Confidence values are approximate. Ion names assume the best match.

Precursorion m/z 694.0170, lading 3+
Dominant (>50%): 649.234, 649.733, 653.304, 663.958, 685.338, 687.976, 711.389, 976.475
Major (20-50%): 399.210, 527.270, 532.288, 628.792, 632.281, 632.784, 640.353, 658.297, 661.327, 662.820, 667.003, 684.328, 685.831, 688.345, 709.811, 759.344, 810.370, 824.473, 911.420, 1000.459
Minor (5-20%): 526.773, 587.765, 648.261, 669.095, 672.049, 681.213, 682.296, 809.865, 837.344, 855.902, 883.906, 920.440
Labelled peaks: y3 +SHR at 399.210; y4 +Q at 527.270; y5 +L at 640.353; y6 +A at 711.389; y7 +L at 824.473; y14(2+) at 855.902; y16(2+) +LQ at 976.475; b8 at 1000.459; b10(2+) +QQ at 628.792; b11(2+) +L at 685.338; y9-NH3(2+) at 532.288; y15-NH3(2+) at 911.420; parent-NH3(3+) at 688.345
Suggested sequence: KLQQEEEDQQLALQSHR 99%
Calculated mass: 2079.0345 Da
Bond coverage: 8 of 16
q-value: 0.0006

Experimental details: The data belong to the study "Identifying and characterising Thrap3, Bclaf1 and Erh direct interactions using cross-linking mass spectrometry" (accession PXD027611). The sample was taken from Mus musculus. Sample details: strain: mouse embryonic stem cells; material: nuclear extract; treatment: DSSO cross-linking; extract: anti-ARID1A immunoprecipitation, high-pH reversed-phase fractionated. Protein cleavage by trypsin. The mass spectrometer used was Orbitrap Fusion Lumos, with CID as the fragmentation method.